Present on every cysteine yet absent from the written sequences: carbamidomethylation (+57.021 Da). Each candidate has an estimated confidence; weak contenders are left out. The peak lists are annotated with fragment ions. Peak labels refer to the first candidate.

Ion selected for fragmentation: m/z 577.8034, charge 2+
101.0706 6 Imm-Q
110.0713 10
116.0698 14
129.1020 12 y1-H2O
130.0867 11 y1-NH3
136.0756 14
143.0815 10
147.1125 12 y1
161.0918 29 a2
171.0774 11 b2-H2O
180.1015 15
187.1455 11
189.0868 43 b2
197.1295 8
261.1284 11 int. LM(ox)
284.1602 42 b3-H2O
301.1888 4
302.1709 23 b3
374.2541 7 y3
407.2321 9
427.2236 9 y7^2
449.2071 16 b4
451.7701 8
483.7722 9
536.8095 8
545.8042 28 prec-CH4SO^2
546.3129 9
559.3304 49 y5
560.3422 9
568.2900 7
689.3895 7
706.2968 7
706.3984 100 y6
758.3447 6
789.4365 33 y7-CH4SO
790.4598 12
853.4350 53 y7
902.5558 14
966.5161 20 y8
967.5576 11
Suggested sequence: STLM(ox)FGQRAK
Confidence: very high, 99%
PTMs: oxidation on M4
Monoisotopic mass: 1153.5914 Da
Matched intensity: 72%
Bonds covered: 6 of 9
Measured neutral mass: 1153.592 Da

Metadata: Species of origin: Homo sapiens. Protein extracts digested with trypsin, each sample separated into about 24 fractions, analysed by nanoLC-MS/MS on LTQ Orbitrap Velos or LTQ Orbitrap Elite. Cleavage enzyme: trypsin. Fragment ions were generated by HCD.